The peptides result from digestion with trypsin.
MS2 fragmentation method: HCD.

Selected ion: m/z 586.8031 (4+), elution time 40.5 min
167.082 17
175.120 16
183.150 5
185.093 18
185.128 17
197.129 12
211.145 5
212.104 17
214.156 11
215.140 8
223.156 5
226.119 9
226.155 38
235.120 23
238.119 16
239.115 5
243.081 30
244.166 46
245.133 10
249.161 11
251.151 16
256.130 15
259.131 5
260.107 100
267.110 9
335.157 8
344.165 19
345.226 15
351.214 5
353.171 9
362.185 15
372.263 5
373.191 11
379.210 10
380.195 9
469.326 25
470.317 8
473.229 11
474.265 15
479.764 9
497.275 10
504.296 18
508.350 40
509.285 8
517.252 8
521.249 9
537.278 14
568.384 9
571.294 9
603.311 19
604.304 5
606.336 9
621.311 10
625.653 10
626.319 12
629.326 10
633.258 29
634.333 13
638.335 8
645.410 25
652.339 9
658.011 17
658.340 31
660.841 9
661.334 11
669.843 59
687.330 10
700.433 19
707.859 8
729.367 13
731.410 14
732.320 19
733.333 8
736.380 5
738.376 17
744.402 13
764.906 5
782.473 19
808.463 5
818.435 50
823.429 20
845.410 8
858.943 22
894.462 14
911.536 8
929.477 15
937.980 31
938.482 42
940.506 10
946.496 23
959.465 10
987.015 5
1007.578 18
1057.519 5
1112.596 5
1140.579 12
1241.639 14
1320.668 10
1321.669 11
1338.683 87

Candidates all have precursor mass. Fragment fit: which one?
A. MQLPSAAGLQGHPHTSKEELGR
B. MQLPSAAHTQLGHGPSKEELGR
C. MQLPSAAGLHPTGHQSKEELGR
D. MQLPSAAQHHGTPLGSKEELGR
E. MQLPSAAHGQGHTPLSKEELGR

Result: C, MQLPSAAGLHPTGHQSKEELGR. Tally of matched b and y ions: 15 for A, 15 for B, 21 for C, 15 for D and 15 for E.

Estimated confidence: very high
Peak identities: 167.082 is internal-PS-H2O; 175.120 is y1; 183.150 is internal-LP-CO; 185.093 is internal-PS; 211.145 is internal-LP; 223.156 is internal-LH-CO; 235.120 is internal-HP; 238.119 is internal-PSA-H2O; 243.081 is b2-NH3; 251.151 is internal-LH; 256.130 is internal-PSA; 260.107 is b2; 345.226 is y3; 373.191 is b3; 379.210 is internal-AGLH; 474.265 is y4; 497.275 is internal-PSAAGL; 521.249 is internal-PTGHQ; 603.311 is y5; 621.311 is y11^2; 625.653 is y18^3; 658.011 is y19^3; 658.340 is y19^3+i; 660.841 is y12-H2O^2; 661.334 is y12-NH3^2; 669.843 is y12^2; 729.367 is y13-H2O^2; 731.410 is y6; 738.376 is y13^2; 818.435 is y7; 823.429 is y15^2; 858.943 is y16^2; 894.462 is y17^2; 929.477 is y8-NH3; 937.980 is y18^2; 938.482 is y18^2+i; 946.496 is y8; 1140.579 is y10; 1241.639 is y11; 1320.668 is y12-H2O; 1321.669 is y12-NH3; 1338.683 is y12